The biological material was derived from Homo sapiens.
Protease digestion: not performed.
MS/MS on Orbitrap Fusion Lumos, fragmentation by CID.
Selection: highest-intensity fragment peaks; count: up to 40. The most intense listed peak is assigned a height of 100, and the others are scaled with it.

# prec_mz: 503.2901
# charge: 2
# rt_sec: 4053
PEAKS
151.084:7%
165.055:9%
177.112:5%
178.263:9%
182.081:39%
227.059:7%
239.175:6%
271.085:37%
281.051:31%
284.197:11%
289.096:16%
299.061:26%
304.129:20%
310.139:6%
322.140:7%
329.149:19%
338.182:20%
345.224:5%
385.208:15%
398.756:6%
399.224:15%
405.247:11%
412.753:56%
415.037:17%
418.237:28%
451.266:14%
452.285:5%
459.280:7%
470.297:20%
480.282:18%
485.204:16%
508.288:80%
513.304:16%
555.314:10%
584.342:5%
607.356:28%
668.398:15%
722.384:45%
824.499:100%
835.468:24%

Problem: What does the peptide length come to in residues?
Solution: It contains 9 residues.

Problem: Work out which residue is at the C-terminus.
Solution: Y, that is, tyrosine.

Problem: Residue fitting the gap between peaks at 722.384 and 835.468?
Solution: For a gap of 113.084, the match is leucine or isoleucine (L/I), with residue mass 113.084.

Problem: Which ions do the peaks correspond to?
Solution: y1 (182.081), y2 (338.182), y3 (451.266), y4 (508.288), y5 (607.356), y6 (722.384), y7 (835.468), y7^2 (418.237), b3 (284.197), b4 (399.224), b6 (555.314), b7 (668.398), b8 (824.499), b8^2 (412.753), b5-H2O (480.282), LDVG internal (385.208)

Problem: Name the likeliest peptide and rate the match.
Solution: GLLDVGLRY, probability 0.99

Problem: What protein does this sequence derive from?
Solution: C2 domain-containing protein 3 (C2CD3, Q4AC94), residues 1173 to 1181.

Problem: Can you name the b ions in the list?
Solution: b3, b4, b6, b7 and b8.